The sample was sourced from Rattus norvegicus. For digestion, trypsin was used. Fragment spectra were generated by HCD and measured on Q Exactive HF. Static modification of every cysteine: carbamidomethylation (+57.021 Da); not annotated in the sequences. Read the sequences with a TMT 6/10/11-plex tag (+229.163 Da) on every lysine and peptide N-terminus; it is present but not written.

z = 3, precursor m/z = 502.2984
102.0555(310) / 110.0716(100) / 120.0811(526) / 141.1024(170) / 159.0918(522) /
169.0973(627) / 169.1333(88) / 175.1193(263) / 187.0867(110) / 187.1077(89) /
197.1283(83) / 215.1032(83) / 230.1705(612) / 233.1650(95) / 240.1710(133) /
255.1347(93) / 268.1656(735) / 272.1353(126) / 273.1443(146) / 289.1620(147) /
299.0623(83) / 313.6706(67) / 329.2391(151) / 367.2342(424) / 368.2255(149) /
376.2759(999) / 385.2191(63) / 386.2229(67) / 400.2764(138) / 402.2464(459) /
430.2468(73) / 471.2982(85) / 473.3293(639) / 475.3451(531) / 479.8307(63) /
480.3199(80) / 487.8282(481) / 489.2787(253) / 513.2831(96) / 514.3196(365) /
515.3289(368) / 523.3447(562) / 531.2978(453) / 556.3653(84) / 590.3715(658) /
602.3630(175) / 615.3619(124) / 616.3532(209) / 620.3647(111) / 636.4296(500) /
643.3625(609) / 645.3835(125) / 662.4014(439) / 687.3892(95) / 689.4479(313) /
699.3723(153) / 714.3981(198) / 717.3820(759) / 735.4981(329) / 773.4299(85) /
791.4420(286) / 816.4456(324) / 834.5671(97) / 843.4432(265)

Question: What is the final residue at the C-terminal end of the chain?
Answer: The residue is lysine (K).

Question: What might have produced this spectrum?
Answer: EATWVVDVK (confidence 99%)

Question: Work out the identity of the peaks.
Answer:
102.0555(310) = E immonium / 110.0716(100) = unassigned / 120.0811(526) = unassigned / 141.1024(170) = unassigned / 159.0918(522) = W immonium /
169.0973(627) = unassigned / 169.1333(88) = unassigned / 175.1193(263) = unassigned / 187.0867(110) = unassigned / 187.1077(89) = unassigned /
197.1283(83) = unassigned / 215.1032(83) = unassigned / 230.1705(612) = intact tag / 233.1650(95) = unassigned / 240.1710(133) = unassigned /
255.1347(93) = unassigned / 268.1656(735) = unassigned / 272.1353(126) = unassigned / 273.1443(146) = unassigned / 289.1620(147) = unassigned /
299.0623(83) = unassigned / 313.6706(67) = unassigned / 329.2391(151) = unassigned / 367.2342(424) = unassigned / 368.2255(149) = unassigned /
376.2759(999) = y1 / 385.2191(63) = unassigned / 386.2229(67) = unassigned / 400.2764(138) = unassigned / 402.2464(459) = unassigned /
430.2468(73) = b2 / 471.2982(85) = unassigned / 473.3293(639) = unassigned / 475.3451(531) = y2 / 479.8307(63) = unassigned /
480.3199(80) = unassigned / 487.8282(481) = unassigned / 489.2787(253) = unassigned / 513.2831(96) = b3-H2O / 514.3196(365) = unassigned /
515.3289(368) = unassigned / 523.3447(562) = unassigned / 531.2978(453) = b3 / 556.3653(84) = unassigned / 590.3715(658) = y3 /
602.3630(175) = unassigned / 615.3619(124) = unassigned / 616.3532(209) = unassigned / 620.3647(111) = unassigned / 636.4296(500) = unassigned /
643.3625(609) = unassigned / 645.3835(125) = unassigned / 662.4014(439) = unassigned / 687.3892(95) = unassigned / 689.4479(313) = unassigned /
699.3723(153) = b4-H2O / 714.3981(198) = unassigned / 717.3820(759) = b4 / 735.4981(329) = unassigned / 773.4299(85) = unassigned /
791.4420(286) = unassigned / 816.4456(324) = b5 / 834.5671(97) = unassigned / 843.4432(265) = unassigned
Probably mixed in: VANEAEFILNR/3 at m/z 502.28, with 175.12 y1 | 289.16 y2 | 400.28 b2 | 402.25 y3 | 514.32 b3 | 515.33 y4 | 643.36 b4 | 662.40 y5 | 714.40 b5 | 791.44 y6 | 843.44 b6